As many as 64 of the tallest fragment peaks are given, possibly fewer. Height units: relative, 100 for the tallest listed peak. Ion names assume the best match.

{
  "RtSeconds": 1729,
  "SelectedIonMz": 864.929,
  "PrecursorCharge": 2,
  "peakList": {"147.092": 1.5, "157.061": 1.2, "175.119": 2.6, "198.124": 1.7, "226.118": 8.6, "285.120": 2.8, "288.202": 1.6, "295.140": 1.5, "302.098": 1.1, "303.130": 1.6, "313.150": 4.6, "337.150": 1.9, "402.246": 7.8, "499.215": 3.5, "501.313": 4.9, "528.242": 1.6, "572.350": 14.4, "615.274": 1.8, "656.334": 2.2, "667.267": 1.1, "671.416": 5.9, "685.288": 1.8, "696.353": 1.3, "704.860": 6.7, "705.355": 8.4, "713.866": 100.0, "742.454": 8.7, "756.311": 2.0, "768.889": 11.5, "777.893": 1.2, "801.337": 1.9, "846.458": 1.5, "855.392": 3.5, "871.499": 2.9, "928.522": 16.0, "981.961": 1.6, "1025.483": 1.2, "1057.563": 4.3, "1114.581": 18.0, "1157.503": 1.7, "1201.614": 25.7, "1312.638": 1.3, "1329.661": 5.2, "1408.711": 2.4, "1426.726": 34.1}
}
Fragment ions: y1 +R = 175.119 | y2 +I = 288.202 | y3 +N = 402.246 | y4 +V = 501.313 | y5 +A = 572.350 | y6 +V = 671.416 | y7 +A = 742.454 | y8 +E = 871.499 | y9 +G = 928.522 | y10 +E = 1057.563 | y11 +G = 1114.581 | y12 +S = 1201.614 | y13 +Q = 1329.661 | y14 +P = 1426.726 | y14^2 = 713.866 | y15^2 +Q = 777.893 | b3 +SSQ = 303.130 | b5 +PQ = 528.242 | b6 +S = 615.274 | b8 +GE = 801.337 | b12 = 1157.503 | y13-NH3 = 1312.638 | y13-H2O^2 = 656.334 | y14-H2O = 1408.711 | y14-H2O^2 = 704.860 | y14-NH3^2 = 705.355 | y15-H2O^2 = 768.889 | b2-H2O = 157.061 | b3-H2O = 285.120 | QP-CO internal = 198.124 | QP internal = 226.118 | SQP-H2O internal = 295.140 | SQP internal = 313.150 | PQSGE internal = 499.215
Top candidate: SSQPQSGEGEAVAVNIR (confident)
Elemental formula: C70H117N23O28 | Monoisotopic mass: 1727.8438 Da | Share of listed intensity explained: 95% | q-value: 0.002 | Specificity: one end was not made by the enzyme | Residues whose order the peaks leave open: none

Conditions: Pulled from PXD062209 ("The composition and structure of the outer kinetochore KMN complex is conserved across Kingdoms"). The sample under study is from Arabidopsis thaliana. Arabidopsis cell cultures expressing GSrhino-tagged baits; GSrhino affinity pull-down, on-bead tryptic digestion; LC-MS/MS on Q Exactive; NSAF-based filtering against a control AP-MS dataset. Enzyme: trypsin. Acquired on Q Exactive.